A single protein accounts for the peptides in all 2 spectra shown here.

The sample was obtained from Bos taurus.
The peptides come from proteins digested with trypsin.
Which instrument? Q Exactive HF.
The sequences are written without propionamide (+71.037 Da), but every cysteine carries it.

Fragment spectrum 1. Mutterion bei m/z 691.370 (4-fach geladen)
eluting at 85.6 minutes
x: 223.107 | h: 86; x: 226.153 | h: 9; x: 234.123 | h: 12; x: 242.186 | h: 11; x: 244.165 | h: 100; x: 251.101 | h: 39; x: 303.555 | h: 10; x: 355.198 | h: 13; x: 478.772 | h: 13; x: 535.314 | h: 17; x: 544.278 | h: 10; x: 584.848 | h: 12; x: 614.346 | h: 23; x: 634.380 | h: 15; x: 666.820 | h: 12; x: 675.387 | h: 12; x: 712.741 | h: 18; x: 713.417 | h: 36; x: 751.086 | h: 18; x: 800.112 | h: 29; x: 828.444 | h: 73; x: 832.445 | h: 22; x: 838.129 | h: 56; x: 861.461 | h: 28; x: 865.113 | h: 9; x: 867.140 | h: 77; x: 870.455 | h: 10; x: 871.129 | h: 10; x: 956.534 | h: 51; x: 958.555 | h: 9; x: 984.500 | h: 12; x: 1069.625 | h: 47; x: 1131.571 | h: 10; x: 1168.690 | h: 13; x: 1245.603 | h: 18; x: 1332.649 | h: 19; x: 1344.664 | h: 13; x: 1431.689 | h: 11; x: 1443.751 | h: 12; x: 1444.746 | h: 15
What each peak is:
y2	244.17
y5	614.35
y6	713.42
y7	828.44
y8	956.53
y8^2	478.77
y9	1069.63
y9^2	535.31
y10	1168.69
y10^2	584.85
y11^2	634.38
y18^3	712.74
y19^3	751.09
y20^3	800.11
y21^3	838.13
y22^3	867.14
b2	251.10
y2-H2O	226.15
y3-H2O	355.20
a2	223.11
internal LK	242.19
Call: YSNFDILRDELEVVLKDVLQEPK - confident, 99%

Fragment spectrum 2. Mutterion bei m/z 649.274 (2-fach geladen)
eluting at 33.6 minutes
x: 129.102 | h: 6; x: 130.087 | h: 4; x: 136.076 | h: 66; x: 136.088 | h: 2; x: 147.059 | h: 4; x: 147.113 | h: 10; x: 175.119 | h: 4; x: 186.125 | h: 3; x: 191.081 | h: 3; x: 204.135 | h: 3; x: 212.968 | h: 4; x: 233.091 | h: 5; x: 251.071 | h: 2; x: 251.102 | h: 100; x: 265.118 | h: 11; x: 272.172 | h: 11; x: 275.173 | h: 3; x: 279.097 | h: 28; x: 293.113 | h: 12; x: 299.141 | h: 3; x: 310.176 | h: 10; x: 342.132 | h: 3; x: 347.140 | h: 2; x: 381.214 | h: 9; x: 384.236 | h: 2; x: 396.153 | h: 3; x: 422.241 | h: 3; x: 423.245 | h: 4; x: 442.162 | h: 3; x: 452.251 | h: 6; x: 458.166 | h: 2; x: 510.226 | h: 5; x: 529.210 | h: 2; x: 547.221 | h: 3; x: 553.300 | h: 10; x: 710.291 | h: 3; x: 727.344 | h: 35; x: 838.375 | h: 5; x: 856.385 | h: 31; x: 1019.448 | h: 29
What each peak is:
y1	147.11
y2	310.18
y3	381.21
y4	452.25
y5	553.30
y6	727.34
y7	856.39
y8	1019.45
y8^2	510.23
b2	279.10
b3	442.16
y1-H2O	129.10
y1-NH3	130.09
y7-H2O	838.38
a2	251.10
internal YE-CO	265.12
internal YE	293.11
internal CTA	347.14
Imm-Y	136.08
Call: DYYECTAAYK - confident, 99%

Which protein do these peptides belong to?
Neprilysin (MME, E1BPL8).

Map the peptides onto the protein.
YSNFDILRDELEVVLKDVLQEPK (104-126), DYYECTAAYK (230-239).

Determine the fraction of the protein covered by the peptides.
Out of 750 residues, 33; that is 4%.